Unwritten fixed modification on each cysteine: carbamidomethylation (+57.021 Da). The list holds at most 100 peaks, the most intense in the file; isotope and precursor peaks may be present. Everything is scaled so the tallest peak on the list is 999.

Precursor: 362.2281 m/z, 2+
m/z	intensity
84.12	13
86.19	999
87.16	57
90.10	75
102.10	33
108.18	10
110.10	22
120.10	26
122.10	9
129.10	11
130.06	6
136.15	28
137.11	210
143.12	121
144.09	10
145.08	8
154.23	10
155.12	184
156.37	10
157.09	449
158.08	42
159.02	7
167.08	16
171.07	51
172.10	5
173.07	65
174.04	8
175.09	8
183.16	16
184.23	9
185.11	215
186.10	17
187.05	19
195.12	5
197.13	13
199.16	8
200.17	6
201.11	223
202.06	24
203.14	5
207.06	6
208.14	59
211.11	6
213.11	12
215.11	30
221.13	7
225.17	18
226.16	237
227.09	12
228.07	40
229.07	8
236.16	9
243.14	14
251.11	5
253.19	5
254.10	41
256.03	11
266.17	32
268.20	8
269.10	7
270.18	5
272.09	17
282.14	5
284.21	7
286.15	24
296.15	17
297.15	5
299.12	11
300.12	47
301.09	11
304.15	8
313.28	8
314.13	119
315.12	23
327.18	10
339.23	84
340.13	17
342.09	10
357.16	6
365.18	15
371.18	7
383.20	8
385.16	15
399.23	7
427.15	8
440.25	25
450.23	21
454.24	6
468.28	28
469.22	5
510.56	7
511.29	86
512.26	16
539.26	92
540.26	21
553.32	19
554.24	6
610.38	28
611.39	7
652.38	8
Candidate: LAAELAK[+8.0142] - weak; else LAAEIAK[+8.0142] - weak
These differ only by I and L, which have the same mass.
Measured neutral mass: 722.442 Da
Peak identities for the leading candidate:
137.11 y1-18
155.12 y1
157.09 a2
185.11 b2
208.14 y2-18
226.16 y2
228.07 a3
339.23 y3
450.23 y4-18
468.28 y4
469.22 y4 M+1
539.26 y5
540.26 y5 M+1
610.38 y6
611.39 y6 M+1

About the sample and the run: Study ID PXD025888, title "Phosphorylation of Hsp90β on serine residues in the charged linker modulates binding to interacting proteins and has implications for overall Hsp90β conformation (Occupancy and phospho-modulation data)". In terms of species, the sample is from Homo sapiens. The data come from Orbitrap Fusion. Fragment masses are of low resolution, good to about 0.5 m/z.